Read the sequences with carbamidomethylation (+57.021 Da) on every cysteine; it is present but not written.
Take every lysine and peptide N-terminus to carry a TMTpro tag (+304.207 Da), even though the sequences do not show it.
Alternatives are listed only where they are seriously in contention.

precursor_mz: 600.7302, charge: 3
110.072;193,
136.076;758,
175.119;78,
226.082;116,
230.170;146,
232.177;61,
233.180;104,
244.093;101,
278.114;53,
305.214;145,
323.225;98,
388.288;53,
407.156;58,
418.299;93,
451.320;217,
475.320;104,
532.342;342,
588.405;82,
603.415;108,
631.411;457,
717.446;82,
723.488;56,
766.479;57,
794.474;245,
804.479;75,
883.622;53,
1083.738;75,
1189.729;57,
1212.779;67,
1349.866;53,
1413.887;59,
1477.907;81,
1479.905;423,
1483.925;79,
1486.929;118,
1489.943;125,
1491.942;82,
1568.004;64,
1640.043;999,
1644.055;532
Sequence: GLIESIKK [90%]
PTMs: only the fixed ones
Calculated mass: 1799.1702 Da
Error: -0.8 ppm
Bond coverage: 6 of 7
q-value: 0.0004
From protein: Mitochondrial inner membrane protein OXA1L isoform X1 (OXA1L, A0A9F2R4Q8)
Precursor neutral mass: 1799.169 Da
Order not fixed by the main ion series: G1-L2
Annotated peaks: {"tag ion": 305.21, "y1": 451.32, "b2": 475.32, "b3": 588.41, "b4": 717.45, "b5": 804.48, "y2": 883.62, "y4": 1083.74, "y5": 1212.78, "b7": 1349.87}

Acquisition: Sample organism: Python bivittatus. Experimental condition: material: heart ventricle tissue; mixed: pooled feeding timepoints (TMT multiplex). The peptides come from proteins digested with trypsin. Spectra from Q Exactive HF-X. Note that fragments of known charge are reported as if singly charged.